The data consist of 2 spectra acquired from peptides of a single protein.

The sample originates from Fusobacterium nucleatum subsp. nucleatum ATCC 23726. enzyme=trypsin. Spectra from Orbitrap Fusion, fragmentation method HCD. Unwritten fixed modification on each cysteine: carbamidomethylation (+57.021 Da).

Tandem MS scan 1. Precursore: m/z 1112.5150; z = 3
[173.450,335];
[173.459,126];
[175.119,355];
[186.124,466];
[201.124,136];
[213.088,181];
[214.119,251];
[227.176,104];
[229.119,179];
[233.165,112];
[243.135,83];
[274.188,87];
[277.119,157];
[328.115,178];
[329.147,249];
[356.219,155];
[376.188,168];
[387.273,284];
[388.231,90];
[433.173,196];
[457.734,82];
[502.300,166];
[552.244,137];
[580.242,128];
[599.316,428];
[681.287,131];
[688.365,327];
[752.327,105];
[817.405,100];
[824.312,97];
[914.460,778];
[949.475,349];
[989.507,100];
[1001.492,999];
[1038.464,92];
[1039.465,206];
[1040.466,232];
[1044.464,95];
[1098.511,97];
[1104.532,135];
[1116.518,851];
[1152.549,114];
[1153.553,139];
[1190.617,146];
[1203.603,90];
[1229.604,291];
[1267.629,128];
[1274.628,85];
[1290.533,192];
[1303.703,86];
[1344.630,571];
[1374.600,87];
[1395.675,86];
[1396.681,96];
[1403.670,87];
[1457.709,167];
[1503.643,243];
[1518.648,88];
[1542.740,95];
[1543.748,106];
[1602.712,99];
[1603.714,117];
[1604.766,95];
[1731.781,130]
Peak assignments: y1 +R (175.12); y2 +V (274.19); y3 +I (387.27); y4 +D (502.30); y6 +GE (688.37); y7 +E (817.41); y8 +P (914.46); y8^2+ (457.73); y9 +S (1001.49); y10 +D (1116.52); y11 +I (1229.60); y12 +D (1344.63); y13 +I (1457.71); b2 +NV (214.12); b3 +D (329.15); b12 (1374.60); b13 +E (1503.64); b13^2+ (752.33); b14 +V (1602.71); y10-18 (1098.51); a2 (186.12); int(LD-28) (201.12); int(IL) (227.18); int(LD) (229.12); int(EF) (277.12); int(VEF) (376.19); int(VDMS) (433.17); b14 iso1 (1603.71)
Best match: NVDMSYILDHDAEVEFIDIDSPEGEDIVR
Assignment confidence: near certain, 99%

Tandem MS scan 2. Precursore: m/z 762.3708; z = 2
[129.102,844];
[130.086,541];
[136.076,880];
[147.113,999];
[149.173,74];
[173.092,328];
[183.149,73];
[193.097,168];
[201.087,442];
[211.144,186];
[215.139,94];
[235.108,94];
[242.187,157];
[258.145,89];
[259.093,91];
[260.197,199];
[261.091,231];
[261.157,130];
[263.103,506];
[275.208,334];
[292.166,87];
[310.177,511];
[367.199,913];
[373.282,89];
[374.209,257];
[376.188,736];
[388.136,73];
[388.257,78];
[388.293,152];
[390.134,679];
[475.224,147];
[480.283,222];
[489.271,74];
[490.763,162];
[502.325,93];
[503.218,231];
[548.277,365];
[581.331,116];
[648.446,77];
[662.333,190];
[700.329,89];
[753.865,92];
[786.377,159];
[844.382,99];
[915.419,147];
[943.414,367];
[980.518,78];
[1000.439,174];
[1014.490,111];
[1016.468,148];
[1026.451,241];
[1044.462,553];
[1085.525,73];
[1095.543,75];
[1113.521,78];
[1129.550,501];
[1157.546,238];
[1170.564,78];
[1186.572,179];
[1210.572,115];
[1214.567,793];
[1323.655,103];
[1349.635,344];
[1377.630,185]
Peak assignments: y1 +K (147.11); y2 +Y (310.18); y3 +G (367.20); y4 +I (480.28); y5 +T (581.33); y8 +RNE (980.52); y8^2+ (490.76); y9 +D (1095.54); y9^2+ (548.28); y10 +D (1210.57); y11 +L (1323.66); y11^2+ (662.33); b2 +AE (201.09); b6 (700.33); b8 +NE (943.41); b9 +T (1044.46); b10 +I (1157.55); b11 +G (1214.57); b12 +Y (1377.63); y1-18 (129.10); y1-17 (130.09); y2-18 (292.17); b9-18 (1026.45); a2 (173.09); a8 (915.42); a9 (1016.47); a10 (1129.55); a11 (1186.57); a12 (1349.64); p-17^2+ (753.87); int(TI) (215.14); imm. Y (136.08)
Best match: AELDDRNETIGYK
Assignment confidence: near certain, 99%

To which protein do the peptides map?
Threonine--tRNA ligase (thrS, Q8RFS6).

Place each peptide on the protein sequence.
NVDMSYILDHDAEVEFIDIDSPEGEDIVR (25-53), AELDDRNETIGYK (550-562).

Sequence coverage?
42 of 620 residues (7%).